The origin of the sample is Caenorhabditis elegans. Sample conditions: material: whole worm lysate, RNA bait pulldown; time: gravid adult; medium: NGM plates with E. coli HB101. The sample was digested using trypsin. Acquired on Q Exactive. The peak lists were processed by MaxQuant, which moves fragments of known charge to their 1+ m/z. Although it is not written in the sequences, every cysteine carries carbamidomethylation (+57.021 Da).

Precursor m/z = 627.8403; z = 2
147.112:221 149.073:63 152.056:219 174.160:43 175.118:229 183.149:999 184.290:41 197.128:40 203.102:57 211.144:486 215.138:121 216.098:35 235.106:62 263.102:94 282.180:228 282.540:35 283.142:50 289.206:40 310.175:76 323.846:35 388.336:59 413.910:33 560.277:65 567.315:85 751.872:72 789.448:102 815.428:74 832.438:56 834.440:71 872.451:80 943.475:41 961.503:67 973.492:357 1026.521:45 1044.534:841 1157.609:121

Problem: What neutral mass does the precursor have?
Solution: With 1.00728 as the proton mass, (m/z − 1.00728) × 2 = 1253.666 Da.

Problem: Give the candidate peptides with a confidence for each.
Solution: PLATGTFGSIYK
P(correct): 0.99

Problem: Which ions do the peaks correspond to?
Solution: 147.112 = y1, 183.149 = a2, 211.144 = b2, 282.180 = b3, 310.175 = y2, 567.315 = y5, 815.428 = y7, 872.451 = y8, 973.492 = y9, 1026.521 = y10-H2O, 1044.534 = y10, 1157.609 = y11

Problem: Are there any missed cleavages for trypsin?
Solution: No site was missed.

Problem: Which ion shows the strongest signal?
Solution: Peak at m/z 183.149, assigned a2: the first 2 residues (PL), charge 1+, minus CO.